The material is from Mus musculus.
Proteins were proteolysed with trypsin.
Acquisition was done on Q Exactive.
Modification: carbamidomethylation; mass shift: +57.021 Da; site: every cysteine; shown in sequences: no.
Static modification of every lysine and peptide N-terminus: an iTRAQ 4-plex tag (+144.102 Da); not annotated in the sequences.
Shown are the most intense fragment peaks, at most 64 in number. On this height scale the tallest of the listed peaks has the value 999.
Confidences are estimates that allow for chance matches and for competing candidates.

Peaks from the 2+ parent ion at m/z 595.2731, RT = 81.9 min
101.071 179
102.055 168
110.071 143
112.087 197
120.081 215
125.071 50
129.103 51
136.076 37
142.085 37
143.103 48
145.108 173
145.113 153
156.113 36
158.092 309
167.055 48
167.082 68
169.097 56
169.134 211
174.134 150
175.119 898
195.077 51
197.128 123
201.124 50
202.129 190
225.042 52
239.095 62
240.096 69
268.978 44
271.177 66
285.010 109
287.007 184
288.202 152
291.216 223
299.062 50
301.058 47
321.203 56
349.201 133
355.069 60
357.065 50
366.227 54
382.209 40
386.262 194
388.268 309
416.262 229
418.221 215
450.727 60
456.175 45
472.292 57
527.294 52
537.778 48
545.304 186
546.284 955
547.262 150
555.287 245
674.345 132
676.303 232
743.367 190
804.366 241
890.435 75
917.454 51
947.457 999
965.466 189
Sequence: GFS(+79.97)EEQLR [99%]
Modified residues: phosphorylation on S3 | Formula: C45[13C]3H77N13[15N]O19P | Theoretical neutral mass: 1188.5298 Da | Intensity explained: 56% | Organism: Mus musculus | Measured neutral mass: 1188.532 Da | Residues the ladder does not order: none
Peak labels: 546.284 precursor-H3PO4++, 175.119 y1, 158.092 y1-NH3, 804.366 b6-H3PO4, 676.303 b5-H3PO4, 416.262 y3, 120.081 imm(F), 418.221 b3-H3PO4, 112.087 imm(R-NH3), 743.367 y6-H3PO4, 202.129 b1, 545.304 y4, 101.071 imm(Q), 145.108 intact tag, 102.055 imm(E), 288.202 y2, 174.134 a1, 547.262 b4-H3PO4, 349.201 b2, 674.345 y5, 890.435 y7-H3PO4, 271.177 y2-NH3, 321.203 a2, 527.294 y4-H2O, 917.454 b7-H3PO4